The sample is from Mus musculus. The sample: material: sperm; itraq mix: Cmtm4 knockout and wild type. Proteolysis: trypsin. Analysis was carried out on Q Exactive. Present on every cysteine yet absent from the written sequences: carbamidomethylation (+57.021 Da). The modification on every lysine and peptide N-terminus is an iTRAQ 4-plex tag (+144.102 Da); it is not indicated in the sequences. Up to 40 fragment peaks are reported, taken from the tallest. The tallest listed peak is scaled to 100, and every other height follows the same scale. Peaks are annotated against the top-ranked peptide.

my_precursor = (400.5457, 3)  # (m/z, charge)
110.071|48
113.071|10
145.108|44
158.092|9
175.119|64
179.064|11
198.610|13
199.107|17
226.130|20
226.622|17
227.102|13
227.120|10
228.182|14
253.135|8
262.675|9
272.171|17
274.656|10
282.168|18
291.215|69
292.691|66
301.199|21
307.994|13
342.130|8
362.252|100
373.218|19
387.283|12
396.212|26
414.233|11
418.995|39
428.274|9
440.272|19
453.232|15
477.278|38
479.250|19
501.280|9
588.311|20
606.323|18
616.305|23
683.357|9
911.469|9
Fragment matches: y2 at 362.252; y1 at 291.215; H immonium at 110.071; whole tag at 145.108; y3 at 477.278; b2 at 396.212; y4-H2O at 588.311; b3-H2O at 479.250; b1 at 282.168; y4 at 606.323; b2^2 at 198.610; int(PED) at 342.130
Top hit: HNTPEDAK (prob. 99%)
Modified residues: only the fixed ones
Elemental formula: C45[13C]6H82N14[15N]2O17
Calculated mass: 1198.6186 Da
Precursor error: -2.8 ppm
Backbone bonds with an ion: 6 of 7
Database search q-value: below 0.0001
Protein: Dolichyl-diphosphooligosaccharide--protein glycosyltransferase subunit STT3A (Stt3a, P46978)
Protein positions: 514-521
Precursor neutral mass: 1198.615 Da
Order not fixed by the main ion series: T3-P4